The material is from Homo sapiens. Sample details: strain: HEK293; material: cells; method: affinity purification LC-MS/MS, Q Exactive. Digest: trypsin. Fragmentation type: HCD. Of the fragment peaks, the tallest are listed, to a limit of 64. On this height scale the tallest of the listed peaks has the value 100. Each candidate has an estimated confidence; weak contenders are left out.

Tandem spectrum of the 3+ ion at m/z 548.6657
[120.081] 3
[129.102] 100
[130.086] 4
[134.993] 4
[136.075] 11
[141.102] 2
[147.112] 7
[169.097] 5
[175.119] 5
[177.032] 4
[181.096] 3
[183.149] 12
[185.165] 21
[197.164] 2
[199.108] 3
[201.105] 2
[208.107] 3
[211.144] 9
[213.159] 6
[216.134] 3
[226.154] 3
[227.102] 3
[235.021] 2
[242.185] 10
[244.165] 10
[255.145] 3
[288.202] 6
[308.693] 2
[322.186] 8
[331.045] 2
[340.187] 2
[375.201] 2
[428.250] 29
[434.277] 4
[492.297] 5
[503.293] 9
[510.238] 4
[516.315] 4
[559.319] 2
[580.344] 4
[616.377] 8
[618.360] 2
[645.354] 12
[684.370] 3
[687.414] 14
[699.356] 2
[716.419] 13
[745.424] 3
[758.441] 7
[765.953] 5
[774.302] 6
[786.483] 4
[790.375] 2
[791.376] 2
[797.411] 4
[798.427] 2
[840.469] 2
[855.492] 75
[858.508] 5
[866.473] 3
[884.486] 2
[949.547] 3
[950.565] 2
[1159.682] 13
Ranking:
* IVGSKPLYVALAQ(deam)RK	0.99
Elemental formula: C76H130N20O20 | Theoretical neutral mass: 1642.9770 Da | Precursor mass error: -1.1 ppm | Protein match: Polyadenylate-binding protein 4 (PABPC4, Q13310) | Organism: Homo sapiens | Order not fixed by the main ion series: G3-K5, P6-L7, A12-R14
Peak assignments: 129.102 [y(1)-H2O]; 130.086 [y(1)-NH3]; 136.075 [immonium Y]; 147.112 [y(1)]; 185.165 [a(2)]; 213.159 [b(2)]; 242.185 [a(3)]; 308.693 [y(5)++]; 503.293 [y(4)]; 580.344 [y(10)++]; 616.377 [y(5)]; 687.414 [y(6)]; 716.419 [y(13)++]; 765.953 [y(14)++]; 786.483 [y(7)]; 858.508 [b(8)]; 949.547 [y(8)]; 1159.682 [y(10)]